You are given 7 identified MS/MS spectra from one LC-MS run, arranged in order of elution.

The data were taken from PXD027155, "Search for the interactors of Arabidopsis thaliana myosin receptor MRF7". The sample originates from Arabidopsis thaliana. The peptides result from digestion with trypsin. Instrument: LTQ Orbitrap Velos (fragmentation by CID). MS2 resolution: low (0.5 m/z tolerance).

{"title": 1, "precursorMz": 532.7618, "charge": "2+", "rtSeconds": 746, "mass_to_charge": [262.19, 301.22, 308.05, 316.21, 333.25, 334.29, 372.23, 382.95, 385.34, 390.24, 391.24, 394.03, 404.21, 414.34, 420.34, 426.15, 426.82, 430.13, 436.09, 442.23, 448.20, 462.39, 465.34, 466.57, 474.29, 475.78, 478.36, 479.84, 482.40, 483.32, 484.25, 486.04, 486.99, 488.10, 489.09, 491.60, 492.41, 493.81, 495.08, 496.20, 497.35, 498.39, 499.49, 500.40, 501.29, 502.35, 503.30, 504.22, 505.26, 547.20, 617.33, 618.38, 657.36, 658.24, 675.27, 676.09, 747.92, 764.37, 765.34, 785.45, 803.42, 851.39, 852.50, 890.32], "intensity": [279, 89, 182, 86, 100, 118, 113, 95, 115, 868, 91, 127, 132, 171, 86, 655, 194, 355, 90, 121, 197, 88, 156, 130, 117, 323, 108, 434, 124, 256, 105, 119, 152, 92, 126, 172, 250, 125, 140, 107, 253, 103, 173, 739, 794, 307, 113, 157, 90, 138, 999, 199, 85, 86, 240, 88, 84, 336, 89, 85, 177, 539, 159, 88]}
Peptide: GGVSM[+15.9949]VQGASR
Conf.: 0.99
Runners-up: -
Modified residues: oxidation on M5
Peak identities:
- 617.33: y6
- 390.24: y4
- 501.29: y5-NH3
- 426.15: y8++
- 851.39: y8
- 430.13: b5-H2O
- 764.37: y7
- 475.78: y9++
- 502.35: y5-NH3 M+1
- 262.19: y2
- 675.27: b7
- 618.38: y6 M+1
- 448.20: b5
- 803.42: b9
- 852.50: y8 M+1
- 504.22: y10++
- 547.20: b6
- 372.23: y4-H2O
- 333.25: y3
- 391.24: y4 M+1
- 301.22: b4
- 765.34: y7 M+1
- 676.09: b7 M+1
- 890.32: b10
- 658.24: b7-NH3
- 316.21: y3-NH3

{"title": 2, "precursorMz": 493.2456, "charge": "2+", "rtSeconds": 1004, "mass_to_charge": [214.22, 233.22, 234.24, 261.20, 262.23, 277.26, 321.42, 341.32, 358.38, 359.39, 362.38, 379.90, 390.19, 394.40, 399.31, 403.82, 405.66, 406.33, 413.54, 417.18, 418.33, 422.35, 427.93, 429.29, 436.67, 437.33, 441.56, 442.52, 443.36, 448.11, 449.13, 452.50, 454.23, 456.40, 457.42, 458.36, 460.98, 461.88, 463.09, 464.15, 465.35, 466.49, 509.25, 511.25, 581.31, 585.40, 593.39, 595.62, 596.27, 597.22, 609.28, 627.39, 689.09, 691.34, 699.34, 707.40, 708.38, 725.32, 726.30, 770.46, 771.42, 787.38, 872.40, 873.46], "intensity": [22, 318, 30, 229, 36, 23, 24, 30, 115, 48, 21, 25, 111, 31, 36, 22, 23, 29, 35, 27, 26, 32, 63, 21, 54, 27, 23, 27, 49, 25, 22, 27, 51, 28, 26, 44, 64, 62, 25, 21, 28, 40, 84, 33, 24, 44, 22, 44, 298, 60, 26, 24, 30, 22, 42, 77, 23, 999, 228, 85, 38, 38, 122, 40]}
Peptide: LFESSTSSK
Conf.: 0.99
Runners-up: -
Modified residues: none
Peak identities:
- 725.32: y7
- 233.22: a2
- 596.27: y6
- 261.20: b2
- 726.30: y7 M+1
- 872.40: y8
- 390.19: b3
- 509.25: y5
- 707.40: y7-H2O
- 597.22: y6 M+1
- 873.46: y8 M+1

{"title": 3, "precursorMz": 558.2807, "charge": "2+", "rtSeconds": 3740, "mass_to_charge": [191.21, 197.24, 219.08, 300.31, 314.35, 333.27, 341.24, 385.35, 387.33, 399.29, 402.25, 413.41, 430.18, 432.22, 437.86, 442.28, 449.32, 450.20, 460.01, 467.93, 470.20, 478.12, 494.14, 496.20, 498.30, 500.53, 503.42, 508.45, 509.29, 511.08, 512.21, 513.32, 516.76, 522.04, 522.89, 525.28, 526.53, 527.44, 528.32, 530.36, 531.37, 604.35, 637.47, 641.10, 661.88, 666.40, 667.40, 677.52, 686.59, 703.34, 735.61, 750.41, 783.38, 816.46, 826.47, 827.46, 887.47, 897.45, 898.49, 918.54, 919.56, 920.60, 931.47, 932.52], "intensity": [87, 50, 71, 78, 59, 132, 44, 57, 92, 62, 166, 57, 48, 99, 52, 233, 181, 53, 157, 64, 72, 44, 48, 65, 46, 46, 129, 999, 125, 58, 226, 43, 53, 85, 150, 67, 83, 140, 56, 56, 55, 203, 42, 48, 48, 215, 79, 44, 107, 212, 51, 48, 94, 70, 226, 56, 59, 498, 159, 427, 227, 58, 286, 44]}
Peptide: AFAC[+57.0215]YAVSVK
Conf.: 0.99
Runners-up: -
Modified residues: carbamidomethylation on C4
Peak identities:
- 897.45: y8
- 826.47: y7
- 666.40: y6
- 449.32: y8++
- 898.49: y8 M+1
- 522.89: y9++
- 333.27: y3
- 503.42: y5
- 432.22: b4-H2O or y4
- 783.38: b7
- 191.21: a2
- 667.40: y6 M+1
- 219.08: b2
- 827.46: y7 M+1
- 450.20: b4

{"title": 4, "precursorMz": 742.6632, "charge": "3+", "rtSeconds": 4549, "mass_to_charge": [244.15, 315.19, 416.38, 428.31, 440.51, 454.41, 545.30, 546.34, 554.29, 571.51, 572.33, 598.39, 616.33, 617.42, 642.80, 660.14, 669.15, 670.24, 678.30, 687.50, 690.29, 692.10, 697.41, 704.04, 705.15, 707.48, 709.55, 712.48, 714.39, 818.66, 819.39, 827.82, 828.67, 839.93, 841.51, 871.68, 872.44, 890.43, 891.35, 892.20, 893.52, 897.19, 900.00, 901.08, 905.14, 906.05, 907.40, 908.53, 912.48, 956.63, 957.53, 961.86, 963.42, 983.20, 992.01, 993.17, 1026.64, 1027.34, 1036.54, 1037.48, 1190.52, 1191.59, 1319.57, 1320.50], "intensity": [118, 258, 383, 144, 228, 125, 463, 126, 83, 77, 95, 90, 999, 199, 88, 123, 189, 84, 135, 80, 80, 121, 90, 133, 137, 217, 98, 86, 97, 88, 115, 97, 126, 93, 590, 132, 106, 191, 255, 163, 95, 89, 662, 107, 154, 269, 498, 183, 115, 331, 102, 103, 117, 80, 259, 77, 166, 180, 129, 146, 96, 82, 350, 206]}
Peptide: DQALGSC[+57.0215]SANDAEYQAELQR
Conf.: 0.99
Runners-up: -
Modified residues: carbamidomethylation on C7; Protein's organism: Arabidopsis thaliana
Peak identities:
- 616.33: y5
- 900.00: y16++
- 841.51: b16++
- 907.40: y7
- 545.30: y4
- 416.38: y3
- 1319.57: b13
- 956.63: y17++
- 906.05: b17++
- 992.01: y18++
- 315.19: b3
- 1320.50: b13 M+1
- 617.42: y5 M+1
- 890.43: b9
- 669.15: y11++
- 908.53: y7 M+1
- 1026.64: b19++
- 428.31: b4
- 871.68: y15++
- 1036.54: y8
- 546.34: y4 M+1
- 454.41: y7++
- 244.15: b2
- 819.39: b8
- 714.39: b7-H2O
- 827.82: y14++
- 1190.52: b12
- 572.33: b6
- 598.39: y5-H2O
- 554.29: b6-H2O or y9++
- 1191.59: b12 M+1
- 983.20: y18-H2O++

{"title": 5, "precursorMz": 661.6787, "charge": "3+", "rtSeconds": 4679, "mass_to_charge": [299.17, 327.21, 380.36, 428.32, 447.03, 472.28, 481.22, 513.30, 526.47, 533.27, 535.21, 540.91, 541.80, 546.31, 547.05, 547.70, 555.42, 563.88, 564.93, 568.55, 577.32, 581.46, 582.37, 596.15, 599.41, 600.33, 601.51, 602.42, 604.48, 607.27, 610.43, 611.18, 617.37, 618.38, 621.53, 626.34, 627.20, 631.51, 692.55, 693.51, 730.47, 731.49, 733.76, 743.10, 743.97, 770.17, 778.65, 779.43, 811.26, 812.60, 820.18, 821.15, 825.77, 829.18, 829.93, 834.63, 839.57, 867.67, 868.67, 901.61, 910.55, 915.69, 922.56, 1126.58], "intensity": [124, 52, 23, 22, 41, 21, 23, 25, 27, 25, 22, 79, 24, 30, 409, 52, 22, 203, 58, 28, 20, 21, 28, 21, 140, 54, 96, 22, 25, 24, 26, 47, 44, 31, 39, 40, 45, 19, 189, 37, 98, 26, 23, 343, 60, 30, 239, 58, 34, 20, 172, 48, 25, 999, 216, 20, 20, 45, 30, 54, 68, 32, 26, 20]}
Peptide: YYTATSVAPNGKPPEFLK
Conf.: 0.99
Runners-up: -
Modified residues: none
Peak identities:
- 829.18: y16++
- 547.05: y16-H2O+++
- 743.10: y14++
- 778.65: y15++
- 692.55: y13++
- 820.18: y16-H2O++
- 599.41: y11++
- 299.17: a2
- 730.47: y6
- 601.51: y17-H2O+++
- 327.21: b2
- 915.69: y8
- 731.49: y6 M+1
- 481.22: b4-H2O
- 428.32: b3
- 1126.58: y10

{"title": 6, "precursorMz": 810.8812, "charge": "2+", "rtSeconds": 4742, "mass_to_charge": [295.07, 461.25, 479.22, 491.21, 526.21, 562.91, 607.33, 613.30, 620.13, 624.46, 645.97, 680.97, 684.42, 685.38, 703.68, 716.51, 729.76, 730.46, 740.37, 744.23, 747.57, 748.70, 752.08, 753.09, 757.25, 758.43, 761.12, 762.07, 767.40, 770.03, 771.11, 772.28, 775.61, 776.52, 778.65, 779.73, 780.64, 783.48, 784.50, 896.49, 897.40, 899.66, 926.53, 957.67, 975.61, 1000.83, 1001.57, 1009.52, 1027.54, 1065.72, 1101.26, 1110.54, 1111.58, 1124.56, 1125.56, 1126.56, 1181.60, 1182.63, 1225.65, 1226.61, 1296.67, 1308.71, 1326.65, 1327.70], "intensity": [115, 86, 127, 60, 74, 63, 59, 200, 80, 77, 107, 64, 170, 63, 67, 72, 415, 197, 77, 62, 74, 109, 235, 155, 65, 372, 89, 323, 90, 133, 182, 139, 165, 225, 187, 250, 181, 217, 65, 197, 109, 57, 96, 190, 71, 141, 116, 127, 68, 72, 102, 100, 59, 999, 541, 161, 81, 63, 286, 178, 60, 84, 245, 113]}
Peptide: M[+15.9949]FTTPTLEASYSTR
Conf.: 0.99
Runners-up: -
Modified residues: oxidation on M1
Peak identities:
- 1124.56: y10
- 1125.56: y10 M+1
- 1225.65: y11
- 1326.65: y12
- 613.30: y5
- 1226.61: y11 M+1
- 684.42: y6
- 1009.52: y9-H2O
- 479.22: b4-H2O
- 295.07: b2
- 1327.70: y12 M+1
- 926.53: y8
- 526.21: y4
- 1027.54: y9
- 562.91: y10++
- 685.38: y6 M+1

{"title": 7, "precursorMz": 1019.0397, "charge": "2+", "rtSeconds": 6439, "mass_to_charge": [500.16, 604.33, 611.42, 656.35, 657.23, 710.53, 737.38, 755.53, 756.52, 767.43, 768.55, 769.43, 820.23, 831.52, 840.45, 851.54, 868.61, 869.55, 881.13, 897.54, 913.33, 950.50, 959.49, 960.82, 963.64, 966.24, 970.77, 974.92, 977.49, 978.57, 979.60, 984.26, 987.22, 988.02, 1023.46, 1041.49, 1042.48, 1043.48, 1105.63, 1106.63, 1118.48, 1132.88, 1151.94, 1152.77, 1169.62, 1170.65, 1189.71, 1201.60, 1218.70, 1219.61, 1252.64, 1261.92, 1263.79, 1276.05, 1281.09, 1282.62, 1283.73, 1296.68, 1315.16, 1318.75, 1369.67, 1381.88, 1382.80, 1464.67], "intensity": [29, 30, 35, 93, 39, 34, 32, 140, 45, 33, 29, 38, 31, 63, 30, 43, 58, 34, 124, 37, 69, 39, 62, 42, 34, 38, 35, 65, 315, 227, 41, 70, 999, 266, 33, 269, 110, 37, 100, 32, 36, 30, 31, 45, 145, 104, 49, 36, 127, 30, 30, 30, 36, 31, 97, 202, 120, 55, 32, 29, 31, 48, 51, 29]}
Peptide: LVWEQVLKPLYGM[+15.9949]TTDK
Conf.: 0.99
Runners-up: -
Modified residues: oxidation on M13
Peak identities:
- 1041.49: y9
- 1282.62: y11
- 1169.62: y10
- 755.53: b6
- 1283.73: y11 M+1
- 1042.48: y9 M+1
- 1170.65: y10 M+1
- 656.35: b5
- 831.52: y7
- 868.61: b7
- 1382.80: y12 M+1
- 1189.71: b10-NH3
- 1381.88: y12
- 756.52: b6 M+1
- 851.54: b7-NH3
- 657.23: b5 M+1
- 611.42: y5
- 869.55: b7 M+1
- 1023.46: y9-H2O
- 737.38: b6-H2O
- 1369.67: b11
- 840.45: a7